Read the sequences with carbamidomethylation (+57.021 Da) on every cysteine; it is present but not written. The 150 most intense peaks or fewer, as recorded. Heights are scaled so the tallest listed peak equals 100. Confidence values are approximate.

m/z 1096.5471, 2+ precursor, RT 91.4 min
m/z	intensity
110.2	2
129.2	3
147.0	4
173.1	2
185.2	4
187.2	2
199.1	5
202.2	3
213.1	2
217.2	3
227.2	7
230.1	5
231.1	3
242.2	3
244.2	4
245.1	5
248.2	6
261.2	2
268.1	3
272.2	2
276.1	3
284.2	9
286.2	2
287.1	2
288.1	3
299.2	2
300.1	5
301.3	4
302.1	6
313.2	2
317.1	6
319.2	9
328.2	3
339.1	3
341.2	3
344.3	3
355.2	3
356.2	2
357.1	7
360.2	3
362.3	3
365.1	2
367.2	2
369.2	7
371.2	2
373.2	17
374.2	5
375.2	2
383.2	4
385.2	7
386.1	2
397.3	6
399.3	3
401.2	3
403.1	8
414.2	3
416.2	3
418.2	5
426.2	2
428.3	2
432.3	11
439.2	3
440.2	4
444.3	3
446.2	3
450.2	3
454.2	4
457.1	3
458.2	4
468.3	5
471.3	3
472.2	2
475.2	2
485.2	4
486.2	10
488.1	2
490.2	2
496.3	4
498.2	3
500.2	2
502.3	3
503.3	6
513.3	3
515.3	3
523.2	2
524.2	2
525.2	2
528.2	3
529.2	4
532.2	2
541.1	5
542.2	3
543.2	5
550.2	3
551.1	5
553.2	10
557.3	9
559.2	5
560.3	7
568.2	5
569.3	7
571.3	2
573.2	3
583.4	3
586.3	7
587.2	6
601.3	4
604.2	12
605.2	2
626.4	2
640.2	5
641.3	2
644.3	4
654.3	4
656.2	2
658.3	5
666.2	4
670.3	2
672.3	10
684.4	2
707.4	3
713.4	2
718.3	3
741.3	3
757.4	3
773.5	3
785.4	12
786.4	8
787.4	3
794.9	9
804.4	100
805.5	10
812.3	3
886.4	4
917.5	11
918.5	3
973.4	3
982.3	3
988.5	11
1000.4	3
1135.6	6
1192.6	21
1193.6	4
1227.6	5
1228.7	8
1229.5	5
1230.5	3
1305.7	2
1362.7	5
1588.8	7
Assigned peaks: y(1) = 147.0 | y(2)-H2O = 230.1 | y(2) = 248.2 | b(3)-H2O = 299.2 | b(3)-NH3 = 300.1 | y(3)-NH3 = 302.1 | b(3) = 317.1 | y(3) = 319.2 | b(4)-NH3 = 357.1 | y(4)-H2O = 414.2 | y(4) = 432.3 | a(5) = 475.2 | b(5)-H2O = 485.2 | b(5)-NH3 = 486.2 | y(5) = 560.3 | b(6)-H2O = 586.3 | b(6) = 604.2 | b(6) isotope = 605.2 | y(6) = 707.4 | y(15)^2+ = 794.9 | y(7) = 804.4 | y(7) isotope = 805.5 | b(8)-H2O = 812.3 | y(8) = 917.5 | y(8) isotope = 918.5 | y(9) = 988.5 | b(10) = 1000.4 | y(10) = 1135.6 | y(11) = 1192.6 | y(11) isotope = 1193.6 | y(12) = 1305.7 | y(13) = 1362.7 | y(15) = 1588.8
Assignment: SNDGETPEGLGFAIPFQLATK [more likely than not]; or SNDGETPEGIGFAIPFQLATK [less likely]
Neutral mass: 2191.080 Da

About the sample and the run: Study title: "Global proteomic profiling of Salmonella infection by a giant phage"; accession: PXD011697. Organism: Salmonella phage SPN3US. Recorded for this sample: material: cells; medium: M9CA medium with glucose. The proteins were cleaved with trypsin. Tandem mass spectra were obtained on Orbitrap Fusion Lumos. The fragment scans are low resolution (about ±0.5 m/z).